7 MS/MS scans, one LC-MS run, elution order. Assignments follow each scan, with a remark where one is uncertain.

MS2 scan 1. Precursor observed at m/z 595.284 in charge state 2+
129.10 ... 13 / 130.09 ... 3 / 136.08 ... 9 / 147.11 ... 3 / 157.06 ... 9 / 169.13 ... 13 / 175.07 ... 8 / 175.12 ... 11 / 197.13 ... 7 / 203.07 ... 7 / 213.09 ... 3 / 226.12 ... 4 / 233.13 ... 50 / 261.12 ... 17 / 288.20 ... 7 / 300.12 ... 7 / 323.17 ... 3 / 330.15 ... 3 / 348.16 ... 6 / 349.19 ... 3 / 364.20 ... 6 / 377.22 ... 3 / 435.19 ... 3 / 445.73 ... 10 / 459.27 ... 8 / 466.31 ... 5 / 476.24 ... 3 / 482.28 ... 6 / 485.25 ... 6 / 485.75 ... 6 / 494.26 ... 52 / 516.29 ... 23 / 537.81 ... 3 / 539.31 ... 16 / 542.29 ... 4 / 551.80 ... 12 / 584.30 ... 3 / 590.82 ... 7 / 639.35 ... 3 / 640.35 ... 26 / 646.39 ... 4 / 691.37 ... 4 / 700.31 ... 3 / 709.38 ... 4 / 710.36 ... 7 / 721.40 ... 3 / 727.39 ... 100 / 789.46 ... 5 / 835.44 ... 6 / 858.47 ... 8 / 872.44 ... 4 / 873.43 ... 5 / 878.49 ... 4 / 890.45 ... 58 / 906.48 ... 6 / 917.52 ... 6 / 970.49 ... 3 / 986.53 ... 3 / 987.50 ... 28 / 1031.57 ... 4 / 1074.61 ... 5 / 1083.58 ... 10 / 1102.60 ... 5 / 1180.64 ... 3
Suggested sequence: SDPYSTGH(+57.02)LR
Chance of being right: 90%
Interpreted peaks: y1 (175.12), y2 (288.20), y3 (482.28), y4 (539.31), y5 (640.35), y6 (727.39), y6^2 (364.20), y7 (890.45), y7^2 (445.73), y8 (987.50), y8^2 (494.26), b2 (203.07), b3 (300.12), y6-H2O (709.38), y6-NH3 (710.36), y7-H2O (872.44), y7-NH3 (873.43), y8-NH3 (970.49), y8-H2O^2 (485.25), a2 (175.07), internal DP (213.09), internal PY-CO (233.13), internal PY (261.12), internal PYS-H2O (330.15), internal PYS (348.16), internal PYSTGH(+57.02) (700.31), immonium Y (136.08), y8-H2O^2 M+1 (485.75)

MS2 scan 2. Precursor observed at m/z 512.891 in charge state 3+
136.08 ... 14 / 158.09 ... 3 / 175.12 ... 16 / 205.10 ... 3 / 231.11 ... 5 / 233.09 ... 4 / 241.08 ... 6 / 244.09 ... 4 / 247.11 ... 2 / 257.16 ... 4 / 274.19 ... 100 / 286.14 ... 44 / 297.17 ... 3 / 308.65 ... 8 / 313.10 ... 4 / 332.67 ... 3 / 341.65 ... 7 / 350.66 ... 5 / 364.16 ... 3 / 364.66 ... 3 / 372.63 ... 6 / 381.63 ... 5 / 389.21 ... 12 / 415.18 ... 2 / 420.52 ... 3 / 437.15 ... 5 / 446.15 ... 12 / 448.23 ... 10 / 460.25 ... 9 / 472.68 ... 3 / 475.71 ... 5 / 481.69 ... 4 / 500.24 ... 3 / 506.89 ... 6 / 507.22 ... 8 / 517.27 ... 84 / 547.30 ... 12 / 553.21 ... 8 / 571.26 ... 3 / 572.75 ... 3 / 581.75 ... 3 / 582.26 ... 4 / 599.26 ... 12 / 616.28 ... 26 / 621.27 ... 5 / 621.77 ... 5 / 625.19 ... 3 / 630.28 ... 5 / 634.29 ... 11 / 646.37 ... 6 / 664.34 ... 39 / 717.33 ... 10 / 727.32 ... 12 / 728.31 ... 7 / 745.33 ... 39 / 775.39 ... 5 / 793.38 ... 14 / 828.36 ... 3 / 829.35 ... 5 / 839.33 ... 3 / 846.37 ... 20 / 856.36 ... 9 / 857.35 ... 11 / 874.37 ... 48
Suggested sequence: YNPPDHEVVAMAR with a calcium ion in place of two protons (+37.947 Da); the site is not settled
Chance of being right: 90%
Interpreted peaks: y1 (175.12), y4 (448.23), y5 (547.30), y6 (646.37), y10^2 (581.75), y11^2 (630.28), y11^3 (420.52), b5 (625.19), b6^2 (381.63), b7^2 (446.15), y1-NH3 (158.09), y10-H2O^2 (572.75), y11-H2O^2 (621.27), b6-H2O^2 (372.63), b7-H2O^2 (437.15), parent-H2O^3 (506.89), immonium Y (136.08), parent-H2O^3 M+1 (507.22), y10^2 M+1 (582.26), y11-H2O^2 M+1 (621.77)

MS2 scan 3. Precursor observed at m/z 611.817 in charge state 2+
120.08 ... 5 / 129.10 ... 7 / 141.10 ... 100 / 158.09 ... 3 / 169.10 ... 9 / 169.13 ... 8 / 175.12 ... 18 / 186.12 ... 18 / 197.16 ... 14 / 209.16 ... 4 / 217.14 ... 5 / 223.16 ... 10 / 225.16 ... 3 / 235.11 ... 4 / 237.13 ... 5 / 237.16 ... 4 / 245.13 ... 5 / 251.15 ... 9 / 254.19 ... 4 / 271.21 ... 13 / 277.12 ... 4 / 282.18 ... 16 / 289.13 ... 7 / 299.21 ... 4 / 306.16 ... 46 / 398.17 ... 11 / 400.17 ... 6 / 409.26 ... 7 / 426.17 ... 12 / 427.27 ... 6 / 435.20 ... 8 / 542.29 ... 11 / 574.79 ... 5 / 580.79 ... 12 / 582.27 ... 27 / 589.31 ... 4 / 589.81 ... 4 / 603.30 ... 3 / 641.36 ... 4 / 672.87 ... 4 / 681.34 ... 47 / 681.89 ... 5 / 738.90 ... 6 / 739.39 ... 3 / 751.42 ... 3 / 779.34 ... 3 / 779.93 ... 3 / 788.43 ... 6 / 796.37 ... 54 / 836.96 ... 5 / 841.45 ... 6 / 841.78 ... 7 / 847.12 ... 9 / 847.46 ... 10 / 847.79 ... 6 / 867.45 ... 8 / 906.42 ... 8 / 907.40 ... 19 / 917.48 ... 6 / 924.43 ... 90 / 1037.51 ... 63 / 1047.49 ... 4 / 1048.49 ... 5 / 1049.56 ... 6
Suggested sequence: (+57.02)-KLQDVFEMR
Chance of being right: 60%
Also possible: K(+57.02)LQDVFEMR, 30%
The site of the modification is ambiguous.
Interpreted peaks under the best match: y1 (175.12), y2 (306.16), y3 (435.20), y4 (582.27), y5 (681.34), y6 (796.37), y7 (924.43), y8 (1037.51), b1 (186.12), b2 (299.21), b3 (427.27), b4 (542.29), b5 (641.36), b6 (788.43), b7 (917.48), y1-NH3 (158.09), y2-NH3 (289.13), y6-NH3 (779.34), y7-H2O (906.42), y7-NH3 (907.40), b2-NH3 (282.18), b3-H2O (409.26), a2 (271.21), parent-NH3^2 (603.30), internal FE (277.12), immonium F (120.08)

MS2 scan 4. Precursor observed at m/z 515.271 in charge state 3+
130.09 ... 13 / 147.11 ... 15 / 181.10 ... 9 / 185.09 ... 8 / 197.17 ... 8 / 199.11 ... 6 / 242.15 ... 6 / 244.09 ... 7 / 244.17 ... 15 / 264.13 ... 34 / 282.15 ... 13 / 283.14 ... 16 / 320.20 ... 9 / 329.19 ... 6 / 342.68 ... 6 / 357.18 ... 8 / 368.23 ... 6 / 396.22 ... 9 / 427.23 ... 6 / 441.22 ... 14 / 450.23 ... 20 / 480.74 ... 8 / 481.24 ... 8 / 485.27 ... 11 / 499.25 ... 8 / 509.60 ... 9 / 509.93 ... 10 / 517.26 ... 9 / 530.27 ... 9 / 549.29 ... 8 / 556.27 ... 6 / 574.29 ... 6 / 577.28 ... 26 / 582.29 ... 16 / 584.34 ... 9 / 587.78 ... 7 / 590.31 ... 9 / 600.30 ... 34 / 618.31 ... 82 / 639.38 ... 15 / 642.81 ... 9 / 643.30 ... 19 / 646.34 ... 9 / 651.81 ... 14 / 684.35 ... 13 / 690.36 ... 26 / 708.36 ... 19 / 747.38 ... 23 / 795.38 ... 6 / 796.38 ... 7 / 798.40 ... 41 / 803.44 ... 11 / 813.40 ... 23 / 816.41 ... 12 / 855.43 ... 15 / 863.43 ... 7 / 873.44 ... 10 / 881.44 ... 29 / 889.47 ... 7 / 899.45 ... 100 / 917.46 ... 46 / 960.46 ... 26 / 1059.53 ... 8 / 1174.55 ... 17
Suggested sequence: KLQDVFEM(+31.99)RFAK
Chance of being right: 80%
Interpreted peaks: y1 (147.11), y5 (684.35), y5^2 (342.68), y6 (813.40), y7 (960.46), y7^2 (480.74), y8 (1059.53), y8^2 (530.27), y9 (1174.55), y9^2 (587.78), y10^2 (651.81), y11^2 (708.36), b4 (485.27), b5 (584.34), y1-NH3 (130.09), y6-H2O (795.38), y10-H2O^2 (642.81), y10-NH3^2 (643.30), parent-NH3^3 (509.60), internal LQD (357.18), y7^2 M+1 (481.24), parent-NH3^3 M+1 (509.93)

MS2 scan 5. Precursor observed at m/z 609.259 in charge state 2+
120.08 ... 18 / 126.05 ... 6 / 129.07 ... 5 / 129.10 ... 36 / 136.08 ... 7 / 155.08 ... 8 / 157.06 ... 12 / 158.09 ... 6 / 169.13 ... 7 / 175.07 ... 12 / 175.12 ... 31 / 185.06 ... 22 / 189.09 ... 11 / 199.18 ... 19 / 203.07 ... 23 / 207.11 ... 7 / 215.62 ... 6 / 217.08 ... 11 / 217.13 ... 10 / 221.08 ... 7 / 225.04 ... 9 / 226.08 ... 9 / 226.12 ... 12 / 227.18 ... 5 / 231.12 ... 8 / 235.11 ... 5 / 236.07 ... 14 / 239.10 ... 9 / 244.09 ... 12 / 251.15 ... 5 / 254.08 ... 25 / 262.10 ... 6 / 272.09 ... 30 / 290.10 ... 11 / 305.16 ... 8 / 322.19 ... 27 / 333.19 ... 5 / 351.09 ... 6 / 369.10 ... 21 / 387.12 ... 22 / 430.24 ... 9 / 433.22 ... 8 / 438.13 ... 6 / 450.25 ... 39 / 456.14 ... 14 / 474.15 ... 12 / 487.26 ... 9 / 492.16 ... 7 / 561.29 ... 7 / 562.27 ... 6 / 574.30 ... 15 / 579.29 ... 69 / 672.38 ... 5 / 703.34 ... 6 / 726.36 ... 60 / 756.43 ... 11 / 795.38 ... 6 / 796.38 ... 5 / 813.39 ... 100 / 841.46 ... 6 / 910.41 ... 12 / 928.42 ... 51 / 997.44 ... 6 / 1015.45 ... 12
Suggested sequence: (+27.99)-SSSDSFEQFR
Chance of being right: 85%
Interpreted peaks: y1 (175.12), y2 (322.19), y3 (450.25), y4 (579.29), y5 (726.36), y6 (813.39), y7 (928.42), y8 (1015.45), b2 (203.07), b3 (290.10), b5 (492.16), y1-NH3 (158.09), y2-NH3 (305.16), y3-NH3 (433.22), y4-NH3 (562.27), y6-H2O (795.38), y7-H2O (910.41), y8-H2O (997.44), b2-H2O (185.06), b3-H2O (272.09), b4-H2O (387.12), b5-H2O (474.15), a2 (175.07), a3 (262.10), internal SF-CO (207.11), internal SF (235.11), immonium F (120.08)

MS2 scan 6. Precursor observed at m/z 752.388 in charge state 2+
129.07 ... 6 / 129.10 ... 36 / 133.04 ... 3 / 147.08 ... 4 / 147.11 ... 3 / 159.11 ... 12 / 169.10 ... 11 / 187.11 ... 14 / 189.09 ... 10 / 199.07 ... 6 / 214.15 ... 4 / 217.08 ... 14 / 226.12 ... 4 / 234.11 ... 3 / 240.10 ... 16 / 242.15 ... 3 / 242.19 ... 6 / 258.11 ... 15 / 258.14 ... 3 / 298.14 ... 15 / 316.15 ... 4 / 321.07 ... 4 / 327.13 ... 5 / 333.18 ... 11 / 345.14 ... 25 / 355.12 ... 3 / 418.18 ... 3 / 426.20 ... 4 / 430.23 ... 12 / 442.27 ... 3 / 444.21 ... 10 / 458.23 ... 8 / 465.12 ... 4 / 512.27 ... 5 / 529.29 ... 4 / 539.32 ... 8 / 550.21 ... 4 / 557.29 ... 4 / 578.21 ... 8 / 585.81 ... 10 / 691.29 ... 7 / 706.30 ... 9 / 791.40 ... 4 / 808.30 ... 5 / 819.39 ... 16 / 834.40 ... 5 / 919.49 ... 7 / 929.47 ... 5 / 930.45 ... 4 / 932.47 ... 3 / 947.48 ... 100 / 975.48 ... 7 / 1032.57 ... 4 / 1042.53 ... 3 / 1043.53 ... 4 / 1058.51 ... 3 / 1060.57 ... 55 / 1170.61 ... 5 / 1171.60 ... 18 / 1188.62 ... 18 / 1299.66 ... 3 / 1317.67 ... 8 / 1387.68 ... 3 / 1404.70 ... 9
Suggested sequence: VSEQLKC(+57.02)C(+57.02)S(-18.01)GILK
Chance of being right: 75%
Interpreted peaks: y1 (147.11), y7 (819.39), y8 (947.48), y9 (1060.57), y10 (1188.62), y11 (1317.67), y12 (1404.70), b2 (187.11), b3 (316.15), b4 (444.21), b5 (557.29), y1-H2O (129.10), y2-H2O (242.19), y8-H2O (929.47), y8-NH3 (930.45), y9-NH3 (1043.53), y10-H2O (1170.61), y10-NH3 (1171.60), y10-H2O^2 (585.81), y11-H2O (1299.66), y12-NH3 (1387.68), b2-H2O (169.10), b3-H2O (298.14), b4-H2O (426.20), a2 (159.11), a5 (529.29), internal SE-CO (189.09), internal SE-H2O (199.07), internal QL-CO (214.15), internal SE (217.08), internal EQ-H2O (240.10), internal QL (242.15), internal EQ (258.11), internal C(+57.02)C(+57.02) (321.07), internal SEQ-H2O (327.13), internal SEQ (345.14), internal SEQL (458.23), immonium C(cam) (133.04)

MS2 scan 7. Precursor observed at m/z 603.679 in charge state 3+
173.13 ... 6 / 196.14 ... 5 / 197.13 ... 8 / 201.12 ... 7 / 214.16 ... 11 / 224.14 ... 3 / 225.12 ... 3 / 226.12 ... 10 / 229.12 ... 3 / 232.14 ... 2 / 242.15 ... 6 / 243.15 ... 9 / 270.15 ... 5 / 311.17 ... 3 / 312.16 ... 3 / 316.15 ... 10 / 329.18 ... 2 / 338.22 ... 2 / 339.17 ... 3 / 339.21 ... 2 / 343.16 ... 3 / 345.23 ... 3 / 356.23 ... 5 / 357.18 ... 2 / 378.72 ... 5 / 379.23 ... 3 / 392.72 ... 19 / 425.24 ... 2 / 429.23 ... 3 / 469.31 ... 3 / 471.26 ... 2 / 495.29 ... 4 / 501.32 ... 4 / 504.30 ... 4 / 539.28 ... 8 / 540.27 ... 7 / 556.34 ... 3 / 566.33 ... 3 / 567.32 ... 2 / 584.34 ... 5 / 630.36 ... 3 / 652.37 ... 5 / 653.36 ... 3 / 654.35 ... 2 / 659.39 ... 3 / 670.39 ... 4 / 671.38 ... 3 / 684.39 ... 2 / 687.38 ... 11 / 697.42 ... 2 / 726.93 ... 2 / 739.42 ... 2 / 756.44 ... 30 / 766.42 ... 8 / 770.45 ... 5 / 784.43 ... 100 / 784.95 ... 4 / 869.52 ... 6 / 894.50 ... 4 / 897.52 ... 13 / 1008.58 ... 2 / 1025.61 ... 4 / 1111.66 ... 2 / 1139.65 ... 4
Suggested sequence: unknown

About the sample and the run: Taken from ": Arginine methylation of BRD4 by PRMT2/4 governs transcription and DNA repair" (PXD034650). The origin of the sample is Homo sapiens. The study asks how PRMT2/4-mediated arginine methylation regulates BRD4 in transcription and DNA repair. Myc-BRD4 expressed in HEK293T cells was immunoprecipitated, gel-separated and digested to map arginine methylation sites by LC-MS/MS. Myc-BRD4 immunoprecipitated from transfected HEK293T, SDS-PAGE band excised, in-gel trypsin digestion; nanoLC C18 (50 cm) 180 min gradient on Orbitrap Fusion Lumos, DDA with alternating HCD/ETD. Experimental condition: strain: HEK293T; material: Myc-BRD4 immunoprecipitate gel band; genotype: overexpression of Myc-BRD4. Protease: trypsin. MS2 spectra: HCD, acquired on Orbitrap Fusion Lumos.